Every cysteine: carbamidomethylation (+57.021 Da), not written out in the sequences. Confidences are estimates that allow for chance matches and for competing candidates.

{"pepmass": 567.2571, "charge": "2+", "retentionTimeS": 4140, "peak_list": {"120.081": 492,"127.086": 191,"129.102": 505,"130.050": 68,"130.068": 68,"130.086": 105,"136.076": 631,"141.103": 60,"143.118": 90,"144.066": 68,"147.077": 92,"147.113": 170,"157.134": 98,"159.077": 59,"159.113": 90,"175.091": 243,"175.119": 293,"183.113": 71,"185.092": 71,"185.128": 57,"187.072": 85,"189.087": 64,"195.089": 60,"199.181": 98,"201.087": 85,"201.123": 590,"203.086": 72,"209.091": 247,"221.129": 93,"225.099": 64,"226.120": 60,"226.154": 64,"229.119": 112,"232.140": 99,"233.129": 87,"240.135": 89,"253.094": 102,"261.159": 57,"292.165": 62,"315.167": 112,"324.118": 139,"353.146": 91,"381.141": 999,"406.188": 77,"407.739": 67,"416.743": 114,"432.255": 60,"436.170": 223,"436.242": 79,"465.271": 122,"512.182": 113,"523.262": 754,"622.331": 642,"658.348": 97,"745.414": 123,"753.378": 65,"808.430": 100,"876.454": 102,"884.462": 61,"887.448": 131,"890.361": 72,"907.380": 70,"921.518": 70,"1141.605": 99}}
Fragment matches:
m/z 120.081: F immonium
m/z 175.119: y1
m/z 209.091: b2
m/z 232.140: y2
m/z 324.118: b3
m/z 353.146: a4
m/z 381.141: b4
m/z 512.182: b5
m/z 523.262: y5
m/z 622.331: y6
m/z 753.378: y7
First choice: (pyro)-QPDGMVSGFGR, probability 99%
Mods: cyclisation to pyroglutamate on the N-terminus
Theoretical neutral mass: 1132.4971 Da
Intensity explained: 38%
Backbone bonds with an ion: 7 of 10
Residues whose order the peaks leave open: Q1-P2, S7-F9

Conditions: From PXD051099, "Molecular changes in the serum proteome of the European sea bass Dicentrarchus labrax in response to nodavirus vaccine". The sample under study is from Dicentrarchus labrax. Serum proteins run briefly into SDS-PAGE, excised as a single band, trypsin digested; peptides separated by reverse-phase nanoLC (Vanquish Neo) and analysed label-free on an Orbitrap Exploris 480. Conditions of this sample: material: blood serum. Enzyme used for proteolysis: trypsin. These spectra were measured on Orbitrap Exploris 480.